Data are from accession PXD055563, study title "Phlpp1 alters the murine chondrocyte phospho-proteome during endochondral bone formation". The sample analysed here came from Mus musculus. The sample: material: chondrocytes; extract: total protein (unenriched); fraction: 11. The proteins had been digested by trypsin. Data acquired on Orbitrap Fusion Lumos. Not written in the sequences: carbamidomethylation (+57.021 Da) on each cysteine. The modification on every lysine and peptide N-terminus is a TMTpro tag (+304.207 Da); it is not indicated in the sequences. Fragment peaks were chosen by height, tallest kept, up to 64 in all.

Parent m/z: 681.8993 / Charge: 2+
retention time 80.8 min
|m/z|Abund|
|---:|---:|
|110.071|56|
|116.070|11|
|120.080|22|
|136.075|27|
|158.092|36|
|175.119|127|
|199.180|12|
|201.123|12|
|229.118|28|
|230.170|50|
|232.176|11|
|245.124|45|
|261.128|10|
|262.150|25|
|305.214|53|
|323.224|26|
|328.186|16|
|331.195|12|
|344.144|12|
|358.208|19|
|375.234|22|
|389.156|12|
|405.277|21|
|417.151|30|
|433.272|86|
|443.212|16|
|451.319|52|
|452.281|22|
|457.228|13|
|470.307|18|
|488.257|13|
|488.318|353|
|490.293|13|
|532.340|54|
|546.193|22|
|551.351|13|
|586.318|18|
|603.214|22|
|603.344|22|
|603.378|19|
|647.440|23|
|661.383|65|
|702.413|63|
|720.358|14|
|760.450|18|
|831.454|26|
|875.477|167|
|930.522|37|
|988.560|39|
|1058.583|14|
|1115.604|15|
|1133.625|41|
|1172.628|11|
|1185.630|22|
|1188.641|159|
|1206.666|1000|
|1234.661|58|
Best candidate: QVEVDLLSR
Match probability: 99%
Could also be: nothing close
Molecular formula: C53[13C]7H104N14[15N]2O19; Error: +0.1 ppm; Matched intensity: 43%; Bond coverage: 8 of 8; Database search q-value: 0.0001; Residues whose order the peaks leave open: none
Peak annotations: [(158.09, "y1-NH3"), (175.12, "y1"), (245.12, "y2-NH3"), (262.15, "y2"), (305.21, "intact tag"), (328.19, "int(VEV)"), (344.14, "int(EVD)"), (358.21, "y3-NH3"), (375.23, "y3"), (405.28, "a1"), (433.27, "b1"), (443.21, "int(VEVD)"), (457.23, "int(EVDL)"), (470.31, "y4-H2O"), (488.32, "y4"), (532.34, "b2"), (586.32, "y5-NH3"), (603.34, "y5"), (661.38, "b3"), (702.41, "y6"), (760.45, "b4"), (831.45, "y7"), (875.48, "b5"), (930.52, "y8"), (988.56, "b6")]